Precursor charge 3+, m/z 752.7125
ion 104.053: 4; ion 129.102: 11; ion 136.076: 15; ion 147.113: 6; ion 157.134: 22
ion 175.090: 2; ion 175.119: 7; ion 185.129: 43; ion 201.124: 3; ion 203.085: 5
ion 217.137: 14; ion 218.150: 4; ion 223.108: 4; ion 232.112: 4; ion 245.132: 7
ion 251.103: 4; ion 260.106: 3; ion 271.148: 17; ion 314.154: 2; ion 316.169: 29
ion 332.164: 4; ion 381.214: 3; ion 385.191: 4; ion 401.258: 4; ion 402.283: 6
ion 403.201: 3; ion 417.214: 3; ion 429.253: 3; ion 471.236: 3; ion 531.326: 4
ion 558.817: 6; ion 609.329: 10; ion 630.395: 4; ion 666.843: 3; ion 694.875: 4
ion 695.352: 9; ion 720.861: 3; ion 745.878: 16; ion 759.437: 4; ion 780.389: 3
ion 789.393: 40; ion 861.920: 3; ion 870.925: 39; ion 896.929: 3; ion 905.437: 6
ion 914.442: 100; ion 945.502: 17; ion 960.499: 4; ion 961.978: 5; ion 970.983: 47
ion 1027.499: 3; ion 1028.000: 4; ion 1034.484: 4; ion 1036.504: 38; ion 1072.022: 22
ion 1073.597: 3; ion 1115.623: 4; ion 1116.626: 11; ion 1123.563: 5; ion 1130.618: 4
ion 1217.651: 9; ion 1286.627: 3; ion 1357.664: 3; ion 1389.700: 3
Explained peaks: y1 175.119 | y3 402.283 | y4 531.326 | y5 630.395 | y6 759.437 | y8 945.502 | y9 1073.597 | y10 1130.618 | y11 1217.651 | y11++ 609.329 | y12++ 666.843 | y13 1389.700 | y13++ 695.352 | y14++ 745.878 | y15++ 789.393 | y16++ 870.925 | y17++ 914.442 | y18++ 970.983 | y19++ 1036.504 | y20++ 1072.022 | b2 185.129 | b3 316.169 | b4 429.253 | y15-H2O++ 780.389 | y16-H2O++ 861.920 | y17-H2O++ 905.437 | y18-H2O++ 961.978 | y19-H2O++ 1027.499 | y19-NH3++ 1028.000 | a2 157.134 | a4 401.258 | internal-AM-CO 175.090 | internal-LS 201.124 | internal-AM 203.085 | internal-ML-CO 217.137 | internal-SY-CO 223.108 | internal-ML 245.132 | internal-SY 251.103 | internal-MLS-H2O 314.154 | internal-MLS 332.164 | internal-AMLS 403.201 | imm(M) 104.053 | imm(Y) 136.076
Best hit: IAMLSYSTGDSGKGEEVEKVR [0.99]
Monoisotopic mass: 2255.1104 Da; Precursor mass error: +2.4 ppm; Intensity explained: 84%; Bond coverage: 18 of 20; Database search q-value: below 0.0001; Stretches of unproven order: G14-E15, K19-V20

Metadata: Organisms in this study: Sulfurospirillum multivorans and Sulfurospirillum cavolei NBRC 109482. Protease: trypsin. Spectra were recorded on Orbitrap Fusion using HCD fragmentation.